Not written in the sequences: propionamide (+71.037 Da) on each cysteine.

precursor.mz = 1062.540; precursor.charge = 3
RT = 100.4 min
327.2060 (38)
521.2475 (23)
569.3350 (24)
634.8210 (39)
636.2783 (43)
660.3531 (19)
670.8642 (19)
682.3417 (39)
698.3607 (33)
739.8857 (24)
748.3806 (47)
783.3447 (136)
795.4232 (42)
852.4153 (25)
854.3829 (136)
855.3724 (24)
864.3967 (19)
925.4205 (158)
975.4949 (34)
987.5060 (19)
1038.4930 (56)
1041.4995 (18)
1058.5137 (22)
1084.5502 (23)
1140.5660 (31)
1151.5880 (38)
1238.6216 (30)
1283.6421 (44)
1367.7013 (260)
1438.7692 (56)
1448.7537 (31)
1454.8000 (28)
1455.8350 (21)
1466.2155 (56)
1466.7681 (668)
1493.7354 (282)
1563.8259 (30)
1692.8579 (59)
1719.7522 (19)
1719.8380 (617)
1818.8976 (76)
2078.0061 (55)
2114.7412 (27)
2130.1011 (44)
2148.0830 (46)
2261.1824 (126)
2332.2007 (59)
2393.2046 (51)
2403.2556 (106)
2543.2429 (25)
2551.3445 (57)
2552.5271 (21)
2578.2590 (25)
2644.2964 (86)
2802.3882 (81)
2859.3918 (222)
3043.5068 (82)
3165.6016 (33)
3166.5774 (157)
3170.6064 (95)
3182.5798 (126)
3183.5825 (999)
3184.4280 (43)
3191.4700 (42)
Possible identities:
1) ELWVLNLLGAEEPDILKSCQKDSEVGTK (0.55)
Observed mass: 3184.598 Da
Matched peaks: y13 at 1493.74 | b12 at 1367.70 | y16 at 1818.90 | b15 at 1692.86 | b22^2 at 1283.64 | y15-18^2 at 852.42

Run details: Sample organism: Homo sapiens. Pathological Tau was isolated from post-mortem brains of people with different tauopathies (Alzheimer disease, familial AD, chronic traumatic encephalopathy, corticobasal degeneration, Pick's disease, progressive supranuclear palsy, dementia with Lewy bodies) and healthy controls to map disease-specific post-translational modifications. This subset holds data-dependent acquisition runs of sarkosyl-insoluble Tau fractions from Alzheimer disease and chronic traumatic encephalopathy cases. The sample: material: cerebral cortex; clinical group: chronic traumatic encephalopathy; extract: sarkosyl-insoluble fraction. Peptides were generated by digestion with trypsin. Measured on timsTOF Pro.